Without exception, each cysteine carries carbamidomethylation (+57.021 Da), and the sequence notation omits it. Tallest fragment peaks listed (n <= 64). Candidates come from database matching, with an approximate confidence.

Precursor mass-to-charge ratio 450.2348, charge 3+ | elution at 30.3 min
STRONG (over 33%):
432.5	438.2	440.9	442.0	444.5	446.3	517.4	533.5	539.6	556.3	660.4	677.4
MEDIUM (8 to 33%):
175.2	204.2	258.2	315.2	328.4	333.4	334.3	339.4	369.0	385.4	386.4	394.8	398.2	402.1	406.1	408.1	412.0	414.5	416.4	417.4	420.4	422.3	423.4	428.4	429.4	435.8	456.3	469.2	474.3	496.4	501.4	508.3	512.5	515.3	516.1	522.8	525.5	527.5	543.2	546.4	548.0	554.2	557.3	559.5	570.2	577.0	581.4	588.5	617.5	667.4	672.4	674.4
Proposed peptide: KKSAAGECALEGK
Probability: 99%
Mods: only the fixed ones | Calculated monoisotopic mass: 1347.6816 Da | Precursor mass error: +0.7 ppm | Matched intensity: 21% | Bond coverage: 6 of 12 | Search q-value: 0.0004 | Source protein: serine--tRNA ligase (SARS1, A0A6J0UJP2) | Residues: 493-505 | Neutral mass: 1347.683 Da | Residues the ladder does not order: K1-A5, G6-E7, G12-K13
Ions assigned: 204.2 = y2 | 333.4 = y3 | 339.4 = y6^2 | 398.2 = b4-17 | 432.5 = y8^2 | 444.5 = parent-18^3 | 446.3 = y4 | 517.4 = y5 | 672.4 = b7 | 677.4 = y6

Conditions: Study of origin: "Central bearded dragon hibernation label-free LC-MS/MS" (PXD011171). The sample comes from Pogona vitticeps. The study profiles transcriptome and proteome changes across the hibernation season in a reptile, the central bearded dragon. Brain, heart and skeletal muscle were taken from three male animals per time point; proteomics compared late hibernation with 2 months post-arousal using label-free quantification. The proteins were cleaved with trypsin. The spectra were recorded on Orbitrap Fusion Lumos. Fragments were measured at unit resolution, so match them within 0.5 m/z.